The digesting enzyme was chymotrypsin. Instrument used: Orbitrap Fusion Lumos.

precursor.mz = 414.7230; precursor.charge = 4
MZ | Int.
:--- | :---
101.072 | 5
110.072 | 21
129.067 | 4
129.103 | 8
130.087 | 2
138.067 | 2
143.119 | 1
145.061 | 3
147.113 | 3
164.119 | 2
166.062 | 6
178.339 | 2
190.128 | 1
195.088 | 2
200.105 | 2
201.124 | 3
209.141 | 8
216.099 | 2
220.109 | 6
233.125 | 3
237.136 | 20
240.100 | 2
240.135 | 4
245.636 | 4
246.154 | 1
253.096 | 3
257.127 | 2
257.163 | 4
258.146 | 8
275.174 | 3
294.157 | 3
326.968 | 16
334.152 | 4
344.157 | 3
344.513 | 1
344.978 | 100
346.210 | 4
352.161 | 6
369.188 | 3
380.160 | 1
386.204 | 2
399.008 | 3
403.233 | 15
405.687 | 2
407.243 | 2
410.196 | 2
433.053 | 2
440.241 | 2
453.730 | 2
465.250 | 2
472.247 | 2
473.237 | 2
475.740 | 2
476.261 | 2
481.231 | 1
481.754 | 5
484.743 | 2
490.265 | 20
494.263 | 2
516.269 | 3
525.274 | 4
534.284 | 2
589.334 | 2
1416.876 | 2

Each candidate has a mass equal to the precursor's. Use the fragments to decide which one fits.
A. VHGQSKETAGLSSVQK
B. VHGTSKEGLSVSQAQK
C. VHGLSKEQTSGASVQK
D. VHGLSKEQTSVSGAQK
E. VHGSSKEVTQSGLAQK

D, that is, VHGLSKEQTSVSGAQK. b and y ion matches: 4 for A, 5 for B, 9 for C, 12 for D and 5 for E.

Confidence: 0.99
Marked peaks: imm H = 110.072; y5 = 490.265; b2 = 237.136; y4 = 403.233; a2 = 209.141; y1-18 = 129.103; y2-17 = 258.146; imm Q = 101.072; b9-18^2 = 481.754; y5^2 = 245.636; y3 = 346.210; y2-18 = 257.163; b10-18^2 = 525.274; b3 = 294.157; y2 = 275.174; internal SGAQ = 344.157; y1 = 147.113; internal SGA = 216.099; y6 = 589.334; b8^2 = 440.241; b10^2 = 534.284; internal GAQ = 257.127; b5-18 = 476.261; y5-17 = 473.237; y1-17 = 130.087; b4 = 407.243; y4-17 = 386.204